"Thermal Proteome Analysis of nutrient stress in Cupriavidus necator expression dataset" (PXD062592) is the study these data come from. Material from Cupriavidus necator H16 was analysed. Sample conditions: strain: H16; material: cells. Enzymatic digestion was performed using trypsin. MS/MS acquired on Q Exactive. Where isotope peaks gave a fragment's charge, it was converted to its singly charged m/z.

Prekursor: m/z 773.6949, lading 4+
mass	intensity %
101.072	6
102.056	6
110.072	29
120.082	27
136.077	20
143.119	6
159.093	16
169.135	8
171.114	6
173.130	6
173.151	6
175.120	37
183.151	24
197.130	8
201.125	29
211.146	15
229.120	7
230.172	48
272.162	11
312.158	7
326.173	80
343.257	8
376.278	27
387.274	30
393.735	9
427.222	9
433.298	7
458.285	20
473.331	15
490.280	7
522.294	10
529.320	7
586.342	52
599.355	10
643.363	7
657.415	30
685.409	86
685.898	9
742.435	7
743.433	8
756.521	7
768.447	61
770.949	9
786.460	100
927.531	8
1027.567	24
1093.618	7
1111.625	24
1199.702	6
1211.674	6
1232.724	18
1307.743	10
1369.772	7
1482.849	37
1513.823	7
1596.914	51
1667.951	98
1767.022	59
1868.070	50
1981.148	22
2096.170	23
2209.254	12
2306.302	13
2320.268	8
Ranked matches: {"(tmt)-IDAGVTPLDLTVAGGLHFEK(tmt)PDLVR": "99%"}
Modified residues: a TMT 6/10/11-plex tag on the N-terminus and a TMT 6/10/11-plex tag on K20
Explained intensity: 80%
Bonds covered: 18 of 24
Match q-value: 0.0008
Protein: 1-deoxy-D-xylulose 5-phosphate reductoisomerase (dxr, Q0KA22)
Residues: 283-307
Taxon: Cupriavidus necator
Precursor neutral mass: 3090.750 Da
Residues the ladder does not order: G14-L16, F18-K20, P21-D22, L23-V24
Assigned peaks:
102.056	imm. E
110.072	imm. H
120.082	imm. F
143.119	VA-28 internal
171.114	VA internal
173.130	VT-28 internal
175.120	y1
183.151	PL-28 internal
201.125	VT internal
211.146	PL internal
229.120	LD internal
230.172	cleaved tag
272.162	TVA internal
326.173	PLD internal
343.257	b1
387.274	y3
427.222	TPLD internal
458.285	b2
529.320	b3
586.342	b4
599.355	y5
657.415	a5
685.409	b5
768.447	b6-18
786.460	b6
1093.618	b9-18
1111.625	b9
1232.724	y8
1307.743	b11-18
1369.772	y9
1596.914	y12
1667.951	y13
1767.022	y14
1868.070	y15
1981.148	y16
2096.170	y17
2209.254	y18
2306.302	y19